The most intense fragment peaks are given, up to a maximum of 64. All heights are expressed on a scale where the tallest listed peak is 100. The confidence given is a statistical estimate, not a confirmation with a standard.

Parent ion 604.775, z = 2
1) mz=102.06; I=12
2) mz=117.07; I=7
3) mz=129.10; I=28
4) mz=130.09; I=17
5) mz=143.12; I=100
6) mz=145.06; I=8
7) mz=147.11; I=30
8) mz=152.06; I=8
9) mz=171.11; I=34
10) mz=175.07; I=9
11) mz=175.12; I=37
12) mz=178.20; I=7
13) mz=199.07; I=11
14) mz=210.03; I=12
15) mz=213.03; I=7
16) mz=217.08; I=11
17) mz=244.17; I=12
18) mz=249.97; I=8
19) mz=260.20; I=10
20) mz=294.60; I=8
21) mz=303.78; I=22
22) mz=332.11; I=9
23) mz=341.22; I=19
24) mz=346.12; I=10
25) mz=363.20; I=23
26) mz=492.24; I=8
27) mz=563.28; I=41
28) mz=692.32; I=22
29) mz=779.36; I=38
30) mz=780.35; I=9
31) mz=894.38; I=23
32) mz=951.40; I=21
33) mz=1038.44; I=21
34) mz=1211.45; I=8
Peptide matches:
1) GLSGN(+0.98)SEAETSR (confidence 99%)
Formula: C46H77N15O23
Matched intensity: 64%
Backbone bonds with an ion: 9 of 11
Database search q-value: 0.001
Source protein: Adaptor protein complex 2, mu subunit, isoform A (AP-2mu, O62530)
Measured neutral mass: 1207.535 Da
Fragment annotation:
  102.06 immonium E
  117.07 int. SG-CO
  143.12 a2
  145.06 int. SG
  171.11 b2
  175.12 y1
  199.07 int. SE-H2O
  217.08 int. SE
  363.20 y3
  492.24 y4
  563.28 y5
  692.32 y6
  779.36 y7
  894.38 y8
  951.40 y9
  1038.44 y10

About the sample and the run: organism=Drosophila melanogaster. Experimental condition: extract: affinity pull-down. Cleavage enzyme: trypsin. MS/MS on Q Exactive, fragmentation by HCD.